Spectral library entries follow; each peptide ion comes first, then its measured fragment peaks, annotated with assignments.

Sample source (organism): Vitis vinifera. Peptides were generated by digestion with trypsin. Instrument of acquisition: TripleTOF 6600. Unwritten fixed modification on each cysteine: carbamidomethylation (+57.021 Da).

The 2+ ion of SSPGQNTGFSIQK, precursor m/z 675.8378
147.091 Th / 115
175.066 Th / 62 b2
204.593 Th / 62
236.105 Th / 62
239.156 Th / 62
255.166 Th / 62
257.173 Th / 62
258.146 Th / 115 y2-NH3
275.169 Th / 115 y2
283.148 Th / 115
329.123 Th / 62
388.241 Th / 62 y3
388.281 Th / 62
475.292 Th / 115 y4
480.272 Th / 62
580.284 Th / 62 y11-NH3^2
588.782 Th / 546
588.809 Th / 999 y11^2
589.323 Th / 409
679.370 Th / 262 y6
679.396 Th / 222
780.431 Th / 62 y7
787.395 Th / 62
789.365 Th / 62
885.393 Th / 62
894.498 Th / 315 y8
895.475 Th / 62
995.474 Th / 62
1022.551 Th / 62 y9
1063.554 Th / 62
1079.562 Th / 293 y10
1090.519 Th / 62
1176.615 Th / 222 y11
1205.590 Th / 115
Confidence: 99%